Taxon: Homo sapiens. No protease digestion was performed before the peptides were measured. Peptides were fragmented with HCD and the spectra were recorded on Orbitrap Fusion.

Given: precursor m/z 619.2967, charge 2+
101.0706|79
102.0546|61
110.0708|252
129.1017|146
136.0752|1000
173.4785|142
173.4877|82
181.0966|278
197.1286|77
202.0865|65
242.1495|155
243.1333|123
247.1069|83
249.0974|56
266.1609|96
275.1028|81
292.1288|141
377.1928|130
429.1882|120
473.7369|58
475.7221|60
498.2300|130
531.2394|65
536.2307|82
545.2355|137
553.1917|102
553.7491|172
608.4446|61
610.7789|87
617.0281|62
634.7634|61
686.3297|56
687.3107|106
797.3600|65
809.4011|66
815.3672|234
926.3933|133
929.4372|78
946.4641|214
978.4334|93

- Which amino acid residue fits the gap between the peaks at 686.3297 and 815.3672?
  The interval measures 129.0375 and matches glutamate (E), residue mass 129.0426.

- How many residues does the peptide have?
  Length: 9 residues.

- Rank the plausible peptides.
  YQHKEEYQL (prob. 99%)

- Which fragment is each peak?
  imm(Y) = 136.0752, imm(H) = 110.0708, b(6) = 815.3672, y(7) = 946.4641, b(8)^2+ = 553.7491, y(2)-H2O = 242.1495, b(2) = 292.1288, b(8)-NH3^2+ = 545.2355, y(2)-NH3 = 243.1333, b(3) = 429.1882, internal HK = 266.1609, b(7) = 978.4334, parent-NH3^2+ = 610.7789, b(2)-NH3 = 275.1028, imm(Q) = 101.0706, y(7)-NH3 = 929.4372, y(6) = 809.4011, b(6)-H2O = 797.3600, imm(E) = 102.0546, y(7)^2+ = 473.7369, b(5) = 686.3297

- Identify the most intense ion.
  That peak, m/z 136.0752, is imm(Y): the immonium ion of tyrosine.

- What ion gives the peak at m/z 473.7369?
  That peak, m/z 473.7369, is y(7)^2+: the last 7 residues (HKEEYQL), charge 2+.